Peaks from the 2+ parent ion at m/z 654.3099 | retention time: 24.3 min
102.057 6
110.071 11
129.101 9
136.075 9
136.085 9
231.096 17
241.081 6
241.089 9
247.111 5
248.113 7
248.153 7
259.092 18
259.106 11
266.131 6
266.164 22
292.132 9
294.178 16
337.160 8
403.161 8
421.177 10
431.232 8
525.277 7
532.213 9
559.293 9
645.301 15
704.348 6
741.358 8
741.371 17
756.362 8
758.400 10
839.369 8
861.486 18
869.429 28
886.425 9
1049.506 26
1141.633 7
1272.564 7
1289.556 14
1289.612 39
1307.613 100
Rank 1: EEYQQAQHKF
Confidence: confident, 99%
Mods: none
Mass error: +8.4 ppm
Intensity explained: 37%
Cleavages seen: 5 of 9
From protein: Ribosome quality control complex subunit TCF25 (TCF25, Q9BQ70)
Order not fixed by the main ion series: Y3-Q4, Q5-A6, K9-F10
Fragment annotation:
  294.178 y2
  431.232 y3
  559.293 y4
  758.400 y6
  1049.506 y8
  259.092 b2
  741.371 y6-NH3
  869.429 y7-NH3
  241.081 b2-H2O
  532.213 b4-H2O
  231.096 a2
  645.301 prec-H2O²⁺
  337.160 int(AQH)
  110.071 imm(H)
  136.075 imm(Y)

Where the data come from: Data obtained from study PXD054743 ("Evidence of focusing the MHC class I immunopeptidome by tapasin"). The sample was prepared from Homo sapiens. Recorded for this sample: strain: LCL 721.220; material: B-lymphoblast cell line; genotype: HLA-B*44:02 with tapasin; extract: MHC class I immunoaffinity purified peptides, acid eluted; fraction: 7. These are peptides measured without any protease digest. Tandem mass spectra were obtained on TripleTOF 5600.